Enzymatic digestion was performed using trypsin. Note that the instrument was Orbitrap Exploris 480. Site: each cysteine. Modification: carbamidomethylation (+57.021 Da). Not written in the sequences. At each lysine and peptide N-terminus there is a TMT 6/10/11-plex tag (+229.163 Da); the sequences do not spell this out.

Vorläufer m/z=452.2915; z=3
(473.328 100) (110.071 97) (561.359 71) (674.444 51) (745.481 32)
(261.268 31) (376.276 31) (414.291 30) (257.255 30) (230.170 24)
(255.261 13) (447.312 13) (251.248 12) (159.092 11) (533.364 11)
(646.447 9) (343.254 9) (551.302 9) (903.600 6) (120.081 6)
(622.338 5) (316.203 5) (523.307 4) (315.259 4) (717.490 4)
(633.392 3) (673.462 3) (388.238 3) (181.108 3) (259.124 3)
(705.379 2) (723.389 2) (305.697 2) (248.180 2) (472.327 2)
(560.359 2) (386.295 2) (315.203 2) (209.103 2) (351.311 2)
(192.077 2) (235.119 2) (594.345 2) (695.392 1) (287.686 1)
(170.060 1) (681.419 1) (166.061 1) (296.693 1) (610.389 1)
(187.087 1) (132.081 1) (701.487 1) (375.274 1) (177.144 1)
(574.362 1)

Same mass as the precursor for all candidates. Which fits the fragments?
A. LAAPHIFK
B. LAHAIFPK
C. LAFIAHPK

Option C: LAFIAHPK. The matched b and y ions number 3 for A, 4 for B and 10 for C.

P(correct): 99%
Marked peaks: 376.28 = y1 | 473.33 = y2 | 610.39 = y3 | 305.70 = y3^2 | 681.42 = y4 | 343.25 = b1 | 414.29 = b2 | 561.36 = b3 | 674.44 = b4 | 745.48 = b5 | 315.26 = a1 | 386.30 = a2 | 533.36 = a3 | 646.45 = a4 | 717.49 = a5 | 181.11 = internal AH-CO | 209.10 = internal AH | 235.12 = internal HP | 110.07 = imm(H) | 120.08 = imm(F) | 230.17 = intact tag